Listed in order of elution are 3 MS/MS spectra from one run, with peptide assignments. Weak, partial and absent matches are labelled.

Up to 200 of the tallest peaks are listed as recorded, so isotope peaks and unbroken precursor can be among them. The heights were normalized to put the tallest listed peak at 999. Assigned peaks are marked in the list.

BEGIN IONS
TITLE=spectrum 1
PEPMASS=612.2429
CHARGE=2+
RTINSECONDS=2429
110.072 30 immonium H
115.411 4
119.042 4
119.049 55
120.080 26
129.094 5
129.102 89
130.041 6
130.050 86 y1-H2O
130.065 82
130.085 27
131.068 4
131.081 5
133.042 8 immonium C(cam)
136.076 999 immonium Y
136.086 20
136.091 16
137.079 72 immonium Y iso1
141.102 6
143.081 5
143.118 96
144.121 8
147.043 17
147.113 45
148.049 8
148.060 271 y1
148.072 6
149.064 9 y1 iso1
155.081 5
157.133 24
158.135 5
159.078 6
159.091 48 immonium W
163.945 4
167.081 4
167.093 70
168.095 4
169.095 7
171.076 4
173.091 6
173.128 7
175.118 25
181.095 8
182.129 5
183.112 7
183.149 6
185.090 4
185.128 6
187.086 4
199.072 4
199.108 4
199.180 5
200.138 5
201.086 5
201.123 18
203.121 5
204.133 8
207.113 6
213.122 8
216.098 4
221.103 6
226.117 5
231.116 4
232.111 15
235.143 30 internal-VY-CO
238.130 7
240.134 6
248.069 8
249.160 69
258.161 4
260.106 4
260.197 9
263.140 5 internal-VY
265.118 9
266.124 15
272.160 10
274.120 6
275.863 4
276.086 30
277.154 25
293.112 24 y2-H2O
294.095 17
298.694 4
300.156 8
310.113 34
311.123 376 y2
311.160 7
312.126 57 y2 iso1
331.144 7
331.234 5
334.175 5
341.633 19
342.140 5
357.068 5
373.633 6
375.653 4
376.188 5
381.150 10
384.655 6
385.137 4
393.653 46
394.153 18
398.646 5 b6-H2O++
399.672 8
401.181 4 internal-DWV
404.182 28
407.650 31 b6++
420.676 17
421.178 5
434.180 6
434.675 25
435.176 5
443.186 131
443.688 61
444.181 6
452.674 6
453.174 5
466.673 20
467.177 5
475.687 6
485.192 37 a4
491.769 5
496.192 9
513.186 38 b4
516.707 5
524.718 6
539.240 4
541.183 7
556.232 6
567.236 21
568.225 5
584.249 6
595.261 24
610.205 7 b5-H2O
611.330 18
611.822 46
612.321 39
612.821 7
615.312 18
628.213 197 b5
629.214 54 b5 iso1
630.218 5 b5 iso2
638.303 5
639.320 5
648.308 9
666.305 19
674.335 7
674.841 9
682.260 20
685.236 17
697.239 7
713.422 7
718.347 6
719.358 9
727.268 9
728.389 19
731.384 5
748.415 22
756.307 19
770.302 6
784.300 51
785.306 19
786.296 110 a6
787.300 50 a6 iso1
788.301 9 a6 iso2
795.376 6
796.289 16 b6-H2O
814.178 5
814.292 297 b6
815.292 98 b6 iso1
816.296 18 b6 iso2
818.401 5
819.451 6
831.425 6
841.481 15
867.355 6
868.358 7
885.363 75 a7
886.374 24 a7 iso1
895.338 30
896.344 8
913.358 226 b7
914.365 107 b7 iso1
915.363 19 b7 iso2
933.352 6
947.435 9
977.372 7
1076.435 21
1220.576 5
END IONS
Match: [Carbamidomethyl]-SC[Carbamidomethyl]AHDWVYE [favoured]; or SC[Carbamidomethyl]AH[Carbamidomethyl]DWVYE [outside chance]
Localization is not certain.

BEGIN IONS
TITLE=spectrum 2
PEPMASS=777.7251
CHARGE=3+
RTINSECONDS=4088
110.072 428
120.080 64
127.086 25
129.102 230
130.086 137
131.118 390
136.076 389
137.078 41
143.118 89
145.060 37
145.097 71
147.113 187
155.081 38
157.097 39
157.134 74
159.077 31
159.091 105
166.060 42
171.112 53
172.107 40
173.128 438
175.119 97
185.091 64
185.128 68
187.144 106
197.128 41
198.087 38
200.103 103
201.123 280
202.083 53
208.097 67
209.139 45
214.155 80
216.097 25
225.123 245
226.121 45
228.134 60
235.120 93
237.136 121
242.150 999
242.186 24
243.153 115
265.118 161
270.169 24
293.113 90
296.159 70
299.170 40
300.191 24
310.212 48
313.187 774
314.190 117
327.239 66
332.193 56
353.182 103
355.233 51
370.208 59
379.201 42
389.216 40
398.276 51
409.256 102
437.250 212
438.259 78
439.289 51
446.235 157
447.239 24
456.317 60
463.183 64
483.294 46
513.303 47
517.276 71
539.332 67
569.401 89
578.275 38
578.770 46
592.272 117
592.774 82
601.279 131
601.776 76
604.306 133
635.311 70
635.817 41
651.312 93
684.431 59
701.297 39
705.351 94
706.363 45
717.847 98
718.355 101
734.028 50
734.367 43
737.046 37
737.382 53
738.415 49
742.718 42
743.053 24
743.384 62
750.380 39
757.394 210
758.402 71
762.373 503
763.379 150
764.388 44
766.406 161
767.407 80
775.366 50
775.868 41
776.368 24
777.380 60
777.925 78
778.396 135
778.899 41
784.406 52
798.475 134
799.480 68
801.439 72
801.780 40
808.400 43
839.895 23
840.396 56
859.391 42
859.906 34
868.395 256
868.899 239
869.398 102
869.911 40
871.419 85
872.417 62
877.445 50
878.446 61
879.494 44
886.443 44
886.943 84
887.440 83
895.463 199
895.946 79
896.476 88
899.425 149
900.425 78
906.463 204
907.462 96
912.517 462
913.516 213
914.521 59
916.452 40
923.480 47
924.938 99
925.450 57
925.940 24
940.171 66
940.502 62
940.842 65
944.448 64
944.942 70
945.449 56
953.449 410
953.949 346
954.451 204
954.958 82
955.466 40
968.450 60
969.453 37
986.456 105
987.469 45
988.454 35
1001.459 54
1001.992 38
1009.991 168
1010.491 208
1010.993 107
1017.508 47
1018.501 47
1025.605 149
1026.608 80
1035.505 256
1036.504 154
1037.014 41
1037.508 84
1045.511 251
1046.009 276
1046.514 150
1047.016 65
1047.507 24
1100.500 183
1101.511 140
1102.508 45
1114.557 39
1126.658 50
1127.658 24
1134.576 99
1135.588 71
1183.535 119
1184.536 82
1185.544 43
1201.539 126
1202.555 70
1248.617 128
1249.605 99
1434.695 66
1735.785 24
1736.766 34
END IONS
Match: unknown

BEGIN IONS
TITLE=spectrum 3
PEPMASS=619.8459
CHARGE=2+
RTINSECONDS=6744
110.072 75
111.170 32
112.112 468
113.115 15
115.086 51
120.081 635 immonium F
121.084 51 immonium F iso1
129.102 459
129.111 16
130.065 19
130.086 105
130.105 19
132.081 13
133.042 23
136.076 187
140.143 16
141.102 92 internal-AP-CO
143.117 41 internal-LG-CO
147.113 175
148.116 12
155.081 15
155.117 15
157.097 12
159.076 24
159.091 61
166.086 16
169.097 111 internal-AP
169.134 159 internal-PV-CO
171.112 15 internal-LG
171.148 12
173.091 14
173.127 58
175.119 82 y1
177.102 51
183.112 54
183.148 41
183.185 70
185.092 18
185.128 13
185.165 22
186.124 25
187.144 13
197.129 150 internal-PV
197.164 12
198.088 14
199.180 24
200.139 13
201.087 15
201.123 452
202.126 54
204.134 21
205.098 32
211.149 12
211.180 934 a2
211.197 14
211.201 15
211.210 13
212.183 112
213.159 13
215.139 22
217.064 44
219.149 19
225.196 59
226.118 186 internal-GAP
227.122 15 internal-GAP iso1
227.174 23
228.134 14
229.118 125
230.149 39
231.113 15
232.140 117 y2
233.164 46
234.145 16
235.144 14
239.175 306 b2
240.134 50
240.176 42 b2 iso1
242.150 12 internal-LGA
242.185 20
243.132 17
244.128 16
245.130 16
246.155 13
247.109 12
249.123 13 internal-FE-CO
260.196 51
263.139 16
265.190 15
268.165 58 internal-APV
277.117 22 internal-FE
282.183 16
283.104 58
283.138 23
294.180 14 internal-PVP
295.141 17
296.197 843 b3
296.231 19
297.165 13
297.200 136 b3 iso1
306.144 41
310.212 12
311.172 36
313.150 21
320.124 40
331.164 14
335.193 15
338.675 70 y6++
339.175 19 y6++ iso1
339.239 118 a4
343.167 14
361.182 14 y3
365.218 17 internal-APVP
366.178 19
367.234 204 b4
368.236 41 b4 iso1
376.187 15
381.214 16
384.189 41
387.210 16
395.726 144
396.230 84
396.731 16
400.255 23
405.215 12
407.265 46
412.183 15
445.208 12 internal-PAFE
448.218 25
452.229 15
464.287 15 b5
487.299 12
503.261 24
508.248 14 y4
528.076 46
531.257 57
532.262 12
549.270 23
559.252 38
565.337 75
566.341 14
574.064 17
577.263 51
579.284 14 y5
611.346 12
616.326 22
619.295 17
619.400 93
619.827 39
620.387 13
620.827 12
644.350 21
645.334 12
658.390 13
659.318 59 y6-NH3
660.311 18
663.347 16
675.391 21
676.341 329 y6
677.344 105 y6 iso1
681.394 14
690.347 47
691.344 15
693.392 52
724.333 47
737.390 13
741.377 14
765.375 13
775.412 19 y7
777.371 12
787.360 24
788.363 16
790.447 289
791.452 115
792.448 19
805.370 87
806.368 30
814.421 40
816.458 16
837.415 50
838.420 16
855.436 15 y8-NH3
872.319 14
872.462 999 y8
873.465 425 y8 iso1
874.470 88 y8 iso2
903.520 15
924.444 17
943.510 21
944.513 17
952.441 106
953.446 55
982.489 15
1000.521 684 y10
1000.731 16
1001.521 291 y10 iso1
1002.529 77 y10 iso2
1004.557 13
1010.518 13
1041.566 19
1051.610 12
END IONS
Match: [Delta:H(2)C(2)]-VLGAPVPAFEGR [probable]
Monoisotopic mass: 1237.6819 Da; From protein: Agrin (AGRN, O00468); Residues the ladder does not order: V1-L2

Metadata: The origin of the sample is Homo sapiens. The study asks which proteins glioblastoma cells secrete under hypoxia in a PERK-dependent way. Conditioned serum-free media from LN308 cells were collected after 72 h under hypoxia or normoxia, with or without the PERK inhibitor GSK2606414, and analysed by label-free shotgun proteomics. Conditioned medium filtered and concentrated (10 kDa), ethanol-precipitated, trypsin in-solution digest, SPE desalting; 1 µg peptide on nano-RSLC C18 50 cm, 180 min gradient, Q Exactive Plus, DDA top15 HCD. Sample details: strain: LN308 glioblastoma cell line; material: conditioned medium (secretome); medium: serum-free DMEM; extract: ethanol-precipitated proteins, tryptic digest. Proteins were digested with trypsin. The data were collected using HCD fragmentation.